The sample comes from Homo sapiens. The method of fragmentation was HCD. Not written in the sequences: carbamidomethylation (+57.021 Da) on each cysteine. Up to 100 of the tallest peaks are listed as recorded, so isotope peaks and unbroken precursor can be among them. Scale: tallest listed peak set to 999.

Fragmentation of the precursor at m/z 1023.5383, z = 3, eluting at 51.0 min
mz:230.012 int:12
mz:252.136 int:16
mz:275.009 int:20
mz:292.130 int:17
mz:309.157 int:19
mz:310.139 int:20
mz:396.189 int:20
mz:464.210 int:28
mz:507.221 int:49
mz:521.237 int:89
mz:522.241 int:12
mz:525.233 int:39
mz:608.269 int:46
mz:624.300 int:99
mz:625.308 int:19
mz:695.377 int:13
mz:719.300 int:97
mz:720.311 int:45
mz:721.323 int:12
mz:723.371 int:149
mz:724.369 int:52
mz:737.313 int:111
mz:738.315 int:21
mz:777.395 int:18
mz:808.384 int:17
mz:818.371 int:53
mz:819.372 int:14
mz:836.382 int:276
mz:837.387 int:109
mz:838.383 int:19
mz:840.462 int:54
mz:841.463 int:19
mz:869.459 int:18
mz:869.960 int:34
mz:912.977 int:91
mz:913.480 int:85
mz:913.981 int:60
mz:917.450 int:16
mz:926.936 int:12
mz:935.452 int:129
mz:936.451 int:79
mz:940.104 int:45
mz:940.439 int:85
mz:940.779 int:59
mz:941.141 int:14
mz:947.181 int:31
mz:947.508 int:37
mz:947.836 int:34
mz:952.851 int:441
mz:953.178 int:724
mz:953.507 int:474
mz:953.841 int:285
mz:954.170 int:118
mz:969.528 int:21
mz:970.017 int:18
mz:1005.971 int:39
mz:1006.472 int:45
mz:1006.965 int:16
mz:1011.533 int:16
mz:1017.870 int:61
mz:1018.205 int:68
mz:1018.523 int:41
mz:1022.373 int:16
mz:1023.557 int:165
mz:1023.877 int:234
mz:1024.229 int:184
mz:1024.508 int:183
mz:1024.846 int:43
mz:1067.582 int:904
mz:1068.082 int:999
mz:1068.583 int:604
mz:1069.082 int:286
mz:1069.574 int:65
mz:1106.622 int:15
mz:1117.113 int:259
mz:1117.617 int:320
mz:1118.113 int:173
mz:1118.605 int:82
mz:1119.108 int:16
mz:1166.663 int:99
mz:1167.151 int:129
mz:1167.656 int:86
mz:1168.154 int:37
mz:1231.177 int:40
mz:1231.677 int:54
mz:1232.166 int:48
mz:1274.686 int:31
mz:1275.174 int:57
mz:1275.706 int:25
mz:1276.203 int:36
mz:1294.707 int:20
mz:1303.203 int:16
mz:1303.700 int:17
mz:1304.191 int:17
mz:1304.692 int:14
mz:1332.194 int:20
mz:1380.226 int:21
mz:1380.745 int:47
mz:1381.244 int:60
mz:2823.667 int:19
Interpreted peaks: [(252.136, "internal PPG"), (292.130, "b3-H2O"), (309.157, "internal PPGG"), (310.139, "b3"), (396.189, "internal PPGGS"), (464.210, "b5"), (521.237, "b6"), (522.241, "b6 M+1"), (525.233, "internal PPGGSE"), (608.269, "b7"), (719.300, "b8-H2O"), (737.313, "b8"), (738.315, "b8 M+1"), (808.384, "a9"), (818.371, "b9-H2O"), (819.372, "b9-H2O M+1"), (836.382, "b9"), (837.387, "b9 M+1"), (840.462, "y8"), (841.463, "y8 M+1"), (869.459, "y15^2+"), (869.960, "y15^2+ M+1"), (912.977, "y16^2+"), (913.480, "y16^2+ M+1"), (913.981, "y16^2+ M+2"), (917.450, "b10-H2O"), (935.452, "b10"), (936.451, "b10 M+1"), (969.528, "y17^2+"), (1017.870, "precursor-NH3^3+"), (1018.205, "precursor-NH3^3+ M+1"), (1067.582, "y19^2+"), (1068.082, "y19^2+ M+1"), (1068.583, "y19^2+ M+2"), (1069.082, "y19^2+ M+3"), (1117.113, "y20^2+"), (1117.617, "y20^2+ M+1"), (1118.113, "y20^2+ M+2"), (1166.663, "y21^2+"), (1231.177, "y22^2+"), (1231.677, "y22^2+ M+1"), (1274.686, "y23^2+"), (1303.203, "y24^2+"), (1303.700, "y24^2+ M+1"), (1304.191, "y24^2+ M+2"), (1304.692, "y24^2+ M+3"), (1380.226, "y26^2+")]
Possible identities:
- [-17.0265]-QTPPGGSEVVPVISPMYQLHKPLAEGTPR 90%
Modified residues: cyclisation to pyroglutamate on the N-terminus
Chemical formula: C138H218N36O41S
Theoretical neutral mass: 3067.5801 Da
Cleavages seen: 11 of 28
Protein match: DNA-binding protein Ikaros (IKZF1, Q13422)
Location: 332-360
Species: Homo sapiens
Observed mass: 3067.593 Da